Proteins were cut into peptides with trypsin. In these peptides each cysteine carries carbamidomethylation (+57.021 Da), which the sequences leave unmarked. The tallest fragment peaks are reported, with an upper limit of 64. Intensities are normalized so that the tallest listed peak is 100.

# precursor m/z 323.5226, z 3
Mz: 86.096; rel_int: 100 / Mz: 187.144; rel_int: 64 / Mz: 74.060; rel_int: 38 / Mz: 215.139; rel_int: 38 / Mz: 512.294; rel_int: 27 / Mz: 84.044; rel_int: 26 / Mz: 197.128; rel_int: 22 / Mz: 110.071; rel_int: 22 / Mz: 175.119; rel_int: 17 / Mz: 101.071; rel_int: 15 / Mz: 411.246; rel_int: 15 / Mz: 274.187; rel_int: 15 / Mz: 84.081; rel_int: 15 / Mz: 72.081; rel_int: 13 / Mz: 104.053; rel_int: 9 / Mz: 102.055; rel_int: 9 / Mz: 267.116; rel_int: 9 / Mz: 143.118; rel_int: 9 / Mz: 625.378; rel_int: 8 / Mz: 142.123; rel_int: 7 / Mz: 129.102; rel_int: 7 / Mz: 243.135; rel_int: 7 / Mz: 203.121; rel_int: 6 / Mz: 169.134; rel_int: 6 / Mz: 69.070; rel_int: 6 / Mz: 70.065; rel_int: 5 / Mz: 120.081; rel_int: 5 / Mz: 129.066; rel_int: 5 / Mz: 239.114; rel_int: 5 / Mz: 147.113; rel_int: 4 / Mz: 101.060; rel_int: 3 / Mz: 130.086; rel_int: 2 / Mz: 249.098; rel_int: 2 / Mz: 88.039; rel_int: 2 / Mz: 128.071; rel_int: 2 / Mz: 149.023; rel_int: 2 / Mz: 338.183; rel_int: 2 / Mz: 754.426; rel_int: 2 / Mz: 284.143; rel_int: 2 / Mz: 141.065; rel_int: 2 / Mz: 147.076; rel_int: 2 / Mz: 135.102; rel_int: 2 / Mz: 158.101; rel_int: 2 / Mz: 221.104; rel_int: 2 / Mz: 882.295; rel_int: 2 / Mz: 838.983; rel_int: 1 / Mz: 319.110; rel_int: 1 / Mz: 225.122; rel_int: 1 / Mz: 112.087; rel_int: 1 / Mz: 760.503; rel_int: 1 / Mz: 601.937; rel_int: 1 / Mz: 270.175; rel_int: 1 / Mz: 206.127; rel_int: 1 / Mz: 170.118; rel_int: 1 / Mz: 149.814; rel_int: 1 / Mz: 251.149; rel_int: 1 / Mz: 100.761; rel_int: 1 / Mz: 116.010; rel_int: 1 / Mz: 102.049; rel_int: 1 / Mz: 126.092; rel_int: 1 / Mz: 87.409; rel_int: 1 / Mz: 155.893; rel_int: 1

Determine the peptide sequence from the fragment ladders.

Neutral precursor mass: 967.546 Da, from m/z 323.5226 at charge 3+.

Start at 19.018 (water plus a proton) and follow the y series from the C-terminus:
y1 175.119: +156.101 = R
y2 274.187: +99.068 = V
y3 411.246: +137.059 = H
y4 512.294: +101.048 = T
y5 625.378: +113.084 = L/I
y6 754.426: +129.048 = E
From the last y ion to the whole peptide (MH+): 214.13 = a gap (could be L/I + T, in either order)

These steps get as far as <214.13>ELTHVR, leaving the gaps open. Mass does not tell L from I, so L stands for either.

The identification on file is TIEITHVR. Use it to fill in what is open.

- TI: calculated 214.132, observed 214.13
The whole peptide comes to 967.545 Da, against 967.546 measured.

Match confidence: 99%
Identified fragments: 72.081 imm. V; 74.060 a1; 84.044 imm. E-H2O; 86.096 imm. L/I; 102.055 imm. E; 110.071 imm. H; 112.087 imm. R-NH3; 175.119 y1; 187.144 a2; 197.128 b2-H2O; 206.127 y3++; 215.139 b2; 221.104 int. TH-H2O; 225.122 int. IE-H2O; 239.114 int. TH; 243.135 int. IE; 274.187 y2; 338.183 int. THV; 411.246 y3; 512.294 y4; 625.378 y5; 754.426 y6